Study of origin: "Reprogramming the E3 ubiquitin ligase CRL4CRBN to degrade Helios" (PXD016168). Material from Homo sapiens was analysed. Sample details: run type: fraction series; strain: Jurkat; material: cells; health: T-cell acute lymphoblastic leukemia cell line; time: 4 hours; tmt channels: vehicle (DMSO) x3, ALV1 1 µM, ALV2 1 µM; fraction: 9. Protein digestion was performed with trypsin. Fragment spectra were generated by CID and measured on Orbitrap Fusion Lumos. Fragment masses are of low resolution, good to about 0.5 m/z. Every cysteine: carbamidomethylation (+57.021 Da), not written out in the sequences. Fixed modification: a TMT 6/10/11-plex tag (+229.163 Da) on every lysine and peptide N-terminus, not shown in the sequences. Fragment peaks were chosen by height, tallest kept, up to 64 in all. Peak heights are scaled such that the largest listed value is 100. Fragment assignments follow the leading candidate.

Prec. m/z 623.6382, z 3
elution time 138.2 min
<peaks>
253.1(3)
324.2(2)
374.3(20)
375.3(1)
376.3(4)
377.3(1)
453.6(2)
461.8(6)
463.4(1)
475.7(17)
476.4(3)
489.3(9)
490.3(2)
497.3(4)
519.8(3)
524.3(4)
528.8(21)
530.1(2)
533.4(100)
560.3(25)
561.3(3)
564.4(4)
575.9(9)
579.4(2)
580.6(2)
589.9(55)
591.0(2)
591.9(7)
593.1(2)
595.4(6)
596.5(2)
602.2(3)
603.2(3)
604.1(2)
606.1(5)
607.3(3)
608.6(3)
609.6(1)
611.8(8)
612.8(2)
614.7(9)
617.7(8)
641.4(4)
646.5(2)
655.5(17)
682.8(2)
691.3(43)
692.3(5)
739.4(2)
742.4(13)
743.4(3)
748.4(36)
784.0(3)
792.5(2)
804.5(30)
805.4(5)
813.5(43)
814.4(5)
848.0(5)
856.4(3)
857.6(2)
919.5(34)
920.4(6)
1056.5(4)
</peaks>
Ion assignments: 374.3 y3 | 375.3 y3 isotope | 475.7 b6++ | 489.3 y4 | 490.3 y4 isotope | 519.8 y9-H2O++ | 524.3 b2 | 528.8 y9++ | 533.4 b7++ | 560.3 y5 | 561.3 y5 isotope | 564.4 y10++ | 589.9 b8++ | 595.4 b3 | 596.5 b3 isotope | 655.5 b9++ | 691.3 y6 | 692.3 y6 isotope | 742.4 b4 | 743.4 b4 isotope | 748.4 b11++ | 784.0 b12++ | 804.5 y7 | 805.4 y7 isotope | 813.5 b5 | 814.4 b5 isotope | 848.0 b13++ | 919.5 y8 | 920.4 y8 isotope | 1056.5 y9
Best candidate: YMAFAHDLMADAQR
Match confidence: confident
Lower-ranked matches: none found
Theoretical neutral mass: 1867.8912 Da; Error: +0.8 ppm; Bond coverage: 12 of 13; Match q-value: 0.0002; Residues whose order the peaks leave open: Y1-M2